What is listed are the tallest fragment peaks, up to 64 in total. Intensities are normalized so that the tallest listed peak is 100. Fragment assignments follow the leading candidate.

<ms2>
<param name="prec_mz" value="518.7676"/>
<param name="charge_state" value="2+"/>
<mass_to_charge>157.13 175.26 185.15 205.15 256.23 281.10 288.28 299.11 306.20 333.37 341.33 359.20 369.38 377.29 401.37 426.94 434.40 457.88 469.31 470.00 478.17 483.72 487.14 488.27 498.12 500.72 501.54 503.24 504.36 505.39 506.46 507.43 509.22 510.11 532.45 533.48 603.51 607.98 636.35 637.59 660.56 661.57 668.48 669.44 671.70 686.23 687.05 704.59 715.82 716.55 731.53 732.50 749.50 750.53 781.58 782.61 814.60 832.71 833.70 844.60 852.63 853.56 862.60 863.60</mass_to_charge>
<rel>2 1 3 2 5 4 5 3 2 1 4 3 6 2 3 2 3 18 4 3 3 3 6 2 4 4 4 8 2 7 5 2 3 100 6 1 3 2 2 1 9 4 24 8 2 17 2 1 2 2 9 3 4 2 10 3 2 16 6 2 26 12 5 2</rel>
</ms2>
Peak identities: 510.11 -> precursor-H2O++ | 832.71 -> y7 | 660.56 -> y5 | 731.53 -> y6 | 505.39 -> b5 | 833.70 -> y7 13C | 532.45 -> y4 | 862.60 -> b8 | 749.50 -> b7 | 661.57 -> y5 13C | 401.37 -> y3 | 359.20 -> b4-H2O | 863.60 -> b8 13C | 636.35 -> b6 | 205.15 -> b2 | 306.20 -> b3 | 814.60 -> y7-H2O | 377.29 -> b4 | 844.60 -> b8-H2O | 750.53 -> b7 13C | 533.48 -> y4 13C | 175.26 -> y1
ID: GM[Oxidation]TAQMLLR
Conf.: 99%
Modifications: oxidation on M2
Chemical formula: C42H77N13O13S2
Intensity explained: 46%
Backbone bonds with an ion: 7 of 8

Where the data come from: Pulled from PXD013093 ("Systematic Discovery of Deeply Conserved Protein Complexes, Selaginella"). Taxon: Selaginella moellendorffii. Sample conditions: run type: fraction series; material: green tissue; extract: native protein extract, size exclusion chromatography; fraction: SEC fraction 26. enzyme=trypsin. MS instrument: Orbitrap Fusion Lumos. Fragments were measured at unit resolution, so match them within 0.5 m/z.